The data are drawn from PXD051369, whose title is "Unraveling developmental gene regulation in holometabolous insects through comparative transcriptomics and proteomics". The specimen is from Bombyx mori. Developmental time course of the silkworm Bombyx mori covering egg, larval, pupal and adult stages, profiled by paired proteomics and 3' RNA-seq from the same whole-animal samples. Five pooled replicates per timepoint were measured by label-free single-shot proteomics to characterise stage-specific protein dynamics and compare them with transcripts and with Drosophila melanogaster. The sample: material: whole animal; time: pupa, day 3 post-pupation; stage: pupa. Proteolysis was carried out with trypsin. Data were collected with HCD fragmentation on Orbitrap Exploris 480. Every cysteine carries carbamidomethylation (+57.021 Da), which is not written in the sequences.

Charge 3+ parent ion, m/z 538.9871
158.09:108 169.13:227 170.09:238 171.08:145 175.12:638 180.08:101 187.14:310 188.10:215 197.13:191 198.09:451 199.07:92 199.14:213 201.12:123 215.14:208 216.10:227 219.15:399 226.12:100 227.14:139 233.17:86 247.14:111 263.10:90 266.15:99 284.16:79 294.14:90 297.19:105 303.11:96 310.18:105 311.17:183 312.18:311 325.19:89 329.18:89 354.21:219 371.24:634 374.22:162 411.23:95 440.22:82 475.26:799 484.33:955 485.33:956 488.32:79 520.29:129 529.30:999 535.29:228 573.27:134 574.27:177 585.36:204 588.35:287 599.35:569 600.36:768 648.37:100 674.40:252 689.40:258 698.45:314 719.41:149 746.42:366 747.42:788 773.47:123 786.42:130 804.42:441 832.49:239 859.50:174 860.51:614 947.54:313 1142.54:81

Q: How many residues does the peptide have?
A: 14 amino acid residues.

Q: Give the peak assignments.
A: 175.12 y(1); 374.22 y(3); 475.26 y(4); 588.35 y(5); 689.40 y(6); 804.42 y(7); 215.14 b(2); 585.36 b(5); 698.45 b(6); 158.09 y(1)-NH3; 786.42 y(7)-H2O; 197.13 b(2)-H2O; 187.14 a(2)

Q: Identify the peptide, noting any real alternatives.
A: TLKIEIIDTITQAR
Confidence in the match: near certain
Likely interfering peptide: FVLALPAGYK, 2+, precursor 539.82. Ions: 247.14 b(2); 310.18 y(2); 535.29 y(5); 648.37 y(6); 719.41 y(7); 832.49 y(8)